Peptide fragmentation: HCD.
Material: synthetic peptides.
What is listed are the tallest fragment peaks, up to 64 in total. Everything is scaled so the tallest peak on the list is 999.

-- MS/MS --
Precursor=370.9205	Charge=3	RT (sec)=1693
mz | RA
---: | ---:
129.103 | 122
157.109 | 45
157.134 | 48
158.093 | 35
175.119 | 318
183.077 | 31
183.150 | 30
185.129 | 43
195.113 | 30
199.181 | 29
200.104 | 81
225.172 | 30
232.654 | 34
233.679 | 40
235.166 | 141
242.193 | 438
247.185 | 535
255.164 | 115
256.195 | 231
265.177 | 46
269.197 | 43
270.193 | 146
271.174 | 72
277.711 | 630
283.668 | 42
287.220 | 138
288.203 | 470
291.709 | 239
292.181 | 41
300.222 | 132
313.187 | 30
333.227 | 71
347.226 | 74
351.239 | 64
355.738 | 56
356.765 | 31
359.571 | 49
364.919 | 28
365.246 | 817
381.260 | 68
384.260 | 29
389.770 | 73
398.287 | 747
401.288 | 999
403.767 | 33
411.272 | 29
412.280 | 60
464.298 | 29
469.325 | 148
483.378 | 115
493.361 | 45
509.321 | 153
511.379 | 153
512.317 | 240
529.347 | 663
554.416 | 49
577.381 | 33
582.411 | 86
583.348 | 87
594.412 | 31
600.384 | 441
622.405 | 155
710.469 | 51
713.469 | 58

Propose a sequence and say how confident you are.
RLKLAQIIR
Match confidence: 99%
Competing matches: nothing close

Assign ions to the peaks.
[(175.119, "y1+"), (288.203, "y2+"), (401.288, "y3+"), (529.347, "y4+"), (265.177, "y4++"), (600.384, "y5+"), (713.469, "y6+"), (270.193, "b2+"), (398.287, "b3+"), (582.411, "b5+"), (291.709, "b5++"), (710.469, "b6+"), (355.738, "b6++"), (412.280, "b7++"), (157.109, "y1-H2O+"), (158.093, "y1-NH3+"), (271.174, "y2-NH3+"), (384.260, "y3-NH3+"), (512.317, "y4-NH3+"), (292.181, "y5-NH3++"), (381.260, "b3-NH3+"), (493.361, "b4-H2O+"), (247.185, "b4-H2O++"), (347.226, "b6-NH3++"), (403.767, "b7-NH3++"), (554.416, "a5+"), (364.919, "prec-H2O+++"), (365.246, "prec-NH3+++"), (157.134, "LA-CO internal"), (185.129, "LA internal"), (200.104, "AQ internal"), (313.187, "LAQ internal")]